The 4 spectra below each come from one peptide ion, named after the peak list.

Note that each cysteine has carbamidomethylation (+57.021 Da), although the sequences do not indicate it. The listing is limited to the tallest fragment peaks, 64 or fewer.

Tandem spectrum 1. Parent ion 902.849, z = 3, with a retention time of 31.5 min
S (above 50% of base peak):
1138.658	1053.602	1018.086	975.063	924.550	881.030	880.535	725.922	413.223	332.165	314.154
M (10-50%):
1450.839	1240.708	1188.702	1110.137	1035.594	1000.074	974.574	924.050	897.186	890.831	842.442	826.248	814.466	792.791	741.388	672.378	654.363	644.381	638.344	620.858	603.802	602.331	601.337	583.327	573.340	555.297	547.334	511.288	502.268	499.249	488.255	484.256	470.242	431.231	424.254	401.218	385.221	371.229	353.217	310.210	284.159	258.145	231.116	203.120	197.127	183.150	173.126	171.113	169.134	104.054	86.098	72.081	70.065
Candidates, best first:
#1 MVTVGIASTSPVLPLPDVMLLARPTK	0.90
Calculated monoisotopic mass: 2705.5224 Da
Explained intensity: 76%
Organism: Equus caballus
Residues the ladder does not order: M1-V2, P11-L13, P14-L15, P16-K26
Peak assignments: 1240.708 (y(11)), 620.858 (y(11)(2+)), 1450.839 (y(13)), 725.922 (y(13)(2+)), 880.535 (y(16)(2+)), 924.050 (y(17)(2+)), 974.574 (y(18)(2+)), 1018.086 (y(19)(2+)), 1053.602 (y(20)(2+)), 1110.137 (y(21)(2+)), 1138.658 (y(22)(2+)), 231.116 (b(2)), 332.165 (b(3)), 431.231 (b(4)), 488.255 (b(5)), 601.337 (b(6)), 672.378 (b(7)), 314.154 (b(3)-18), 413.223 (b(4)-18), 470.242 (b(5)-18), 583.327 (b(6)-18), 654.363 (b(7)-18), 741.388 (b(8)-18), 842.442 (b(9)-18), 203.120 (a(2)), 573.340 (a(6)), 644.381 (a(7)), 897.186 (precursor-17(3+)), 169.134 (int PV-28), 171.113 (int GI), 197.127 (int PV), 258.145 (int TVG), 284.159 (int SPV), 310.210 (int PVL), 371.229 (int TVGI), 70.065 (immonium P), 72.081 (immonium V), 86.098 (immonium L/I), 104.054 (immonium M), 881.030 (y(16)(2+) iso1), 924.550 (y(17)(2+) iso1)

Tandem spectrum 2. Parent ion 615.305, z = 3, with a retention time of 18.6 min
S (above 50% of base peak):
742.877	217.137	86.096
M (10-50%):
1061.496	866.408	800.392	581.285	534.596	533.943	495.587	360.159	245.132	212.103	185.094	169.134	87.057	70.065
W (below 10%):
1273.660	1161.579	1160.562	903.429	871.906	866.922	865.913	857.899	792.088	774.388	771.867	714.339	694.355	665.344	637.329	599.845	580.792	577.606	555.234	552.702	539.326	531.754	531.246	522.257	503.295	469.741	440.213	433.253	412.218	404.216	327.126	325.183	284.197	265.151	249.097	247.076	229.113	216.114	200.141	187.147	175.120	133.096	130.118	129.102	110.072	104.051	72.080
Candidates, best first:
#1 IMDPNIVGTEHYEVAR	0.99
Calculated monoisotopic mass: 1842.8934 Da
Explained intensity: 65%
Residues the ladder does not order: G8-T9, Y12-A15
Peak assignments: 175.120 (y(1)), 637.329 (y(5)), 774.388 (y(6)), 903.429 (y(7)), 1061.496 (y(9)), 531.246 (y(9)(2+)), 1160.562 (y(10)), 580.792 (y(10)(2+)), 1273.660 (y(11)), 694.355 (y(12)(2+)), 742.877 (y(13)(2+)), 495.587 (y(13)(3+)), 800.392 (y(14)(2+)), 865.913 (y(15)(2+)), 577.606 (y(15)(3+)), 245.132 (b(2)), 360.159 (b(3)), 522.257 (y(9)-18(2+)), 217.137 (a(2)), 212.103 (int PN), 247.076 (int MD), 440.213 (int DPNI), 70.065 (immonium P), 72.080 (immonium V), 86.096 (immonium L/I), 87.057 (immonium N), 104.051 (immonium M), 110.072 (immonium H)

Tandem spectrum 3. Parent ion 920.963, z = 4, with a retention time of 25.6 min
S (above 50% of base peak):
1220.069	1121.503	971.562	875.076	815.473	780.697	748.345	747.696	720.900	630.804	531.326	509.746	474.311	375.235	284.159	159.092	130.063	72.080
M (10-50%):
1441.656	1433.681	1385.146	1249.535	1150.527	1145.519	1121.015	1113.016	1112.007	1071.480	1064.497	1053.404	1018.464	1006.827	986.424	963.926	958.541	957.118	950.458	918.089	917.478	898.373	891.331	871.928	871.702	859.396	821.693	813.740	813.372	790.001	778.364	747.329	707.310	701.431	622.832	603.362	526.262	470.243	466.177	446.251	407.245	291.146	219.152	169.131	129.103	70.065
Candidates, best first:
#1 LGVHPESCHGWVLGEHGDSSVPVWSGVNVAGVSLR	0.90
Calculated monoisotopic mass: 3679.7954 Da
Explained intensity: 37%
Organism: Equus caballus
Residues the ladder does not order: L1-H4, P5-S20, P22-V23, G26-V27, V29-A30, S33-R35
Peak assignments: 375.235 (y(3)), 474.311 (y(4)), 531.326 (y(5)), 701.431 (y(7)), 815.473 (y(8)), 971.562 (y(10)), 622.832 (y(12)(2+)), 720.900 (y(14)(2+)), 407.245 (b(4)), 1071.480 (b(20)(2+)), 1121.015 (b(21)(2+)), 875.076 (b(24)(3+)), 1433.681 (b(27)(2+)), 1112.007 (b(21)-18(2+)), 284.159 (int SVP), 470.243 (int PVWS), 70.065 (immonium P), 72.080 (immonium V), 159.092 (immonium W)

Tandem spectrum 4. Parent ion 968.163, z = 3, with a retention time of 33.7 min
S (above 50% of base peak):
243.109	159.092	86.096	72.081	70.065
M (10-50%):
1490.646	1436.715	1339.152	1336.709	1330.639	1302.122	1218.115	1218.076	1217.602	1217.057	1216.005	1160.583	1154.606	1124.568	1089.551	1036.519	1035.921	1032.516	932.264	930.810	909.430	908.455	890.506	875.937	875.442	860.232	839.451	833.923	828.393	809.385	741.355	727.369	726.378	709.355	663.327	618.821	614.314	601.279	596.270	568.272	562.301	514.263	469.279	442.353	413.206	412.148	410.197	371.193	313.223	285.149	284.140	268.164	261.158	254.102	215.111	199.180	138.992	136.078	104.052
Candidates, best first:
#1 IIGGQDAALGAWPWMVSLQVFTYHNK	0.90
Calculated monoisotopic mass: 2901.4636 Da
Explained intensity: 48%
Organism: Equus caballus
Residues the ladder does not order: I1-Q5, D6-A7, G10-W12, P13-W14, M15-V16, S17-L18, F21-H24, N25-K26
Peak assignments: 261.158 (y(2)), 809.385 (y(6)), 908.455 (y(7)), 1036.519 (y(8)), 618.821 (y(10)(2+)), 875.442 (y(14)(2+)), 1032.516 (y(17)(2+)), 1124.568 (y(19)(2+)), 1217.602 (y(21)(2+)), 469.279 (b(5)), 726.378 (b(8)), 839.451 (b(9)), 1436.715 (b(14)), 709.355 (b(8)-17), 199.180 (a(2)), 243.109 (int GGQ), 284.140 (int WP), 371.193 (int DAAL), 601.279 (int PWMVS), 70.065 (immonium P), 72.081 (immonium V), 86.096 (immonium L/I), 104.052 (immonium M), 136.078 (immonium Y), 159.092 (immonium W), 875.937 (y(14)(2+) iso1)

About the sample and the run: Sample: Equus caballus. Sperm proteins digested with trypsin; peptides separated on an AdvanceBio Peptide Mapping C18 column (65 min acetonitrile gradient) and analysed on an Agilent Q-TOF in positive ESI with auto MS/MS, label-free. Protease for the digest: trypsin. Fragmentation type: CID.